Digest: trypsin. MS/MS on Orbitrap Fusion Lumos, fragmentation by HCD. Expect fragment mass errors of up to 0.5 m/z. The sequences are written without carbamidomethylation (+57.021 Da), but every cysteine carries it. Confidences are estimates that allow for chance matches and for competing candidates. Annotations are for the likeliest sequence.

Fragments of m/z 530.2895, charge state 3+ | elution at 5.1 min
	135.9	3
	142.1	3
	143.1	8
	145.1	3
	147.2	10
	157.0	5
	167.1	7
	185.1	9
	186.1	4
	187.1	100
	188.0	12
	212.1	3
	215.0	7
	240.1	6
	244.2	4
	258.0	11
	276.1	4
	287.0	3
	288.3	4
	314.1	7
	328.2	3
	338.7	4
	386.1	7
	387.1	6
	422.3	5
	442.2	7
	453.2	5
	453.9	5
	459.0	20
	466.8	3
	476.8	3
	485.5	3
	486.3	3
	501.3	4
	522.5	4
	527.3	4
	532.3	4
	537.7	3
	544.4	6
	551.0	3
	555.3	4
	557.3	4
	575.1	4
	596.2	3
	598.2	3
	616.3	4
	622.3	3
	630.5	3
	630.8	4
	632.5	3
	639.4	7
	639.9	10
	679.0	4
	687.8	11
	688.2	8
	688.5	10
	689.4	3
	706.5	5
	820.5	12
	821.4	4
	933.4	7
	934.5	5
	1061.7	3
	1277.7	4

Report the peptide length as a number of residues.
The peptide has 14 residues.

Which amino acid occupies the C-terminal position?
Residue: lysine (K).

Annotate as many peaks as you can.
147.2 (y1); 276.1 (y2); 532.3 (y4); 706.5 (y6); 820.5 (y7); 933.4 (y8); 1061.7 (y9); 1277.7 (y11); 687.8 (y12++); 442.2 (b8++); 258.0 (y2-H2O); 386.1 (y3-H2O); 187.1 (a2); 459.0 (y12+++ or y8-NH3++); 821.4 (y7 iso1)

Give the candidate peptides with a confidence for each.
TIPSEKLNSSKQEK (prob. 99%)

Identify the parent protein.
Pre-mRNA cleavage complex 2 protein Pcf11 (PCF11, O94913), residues 332 to 345.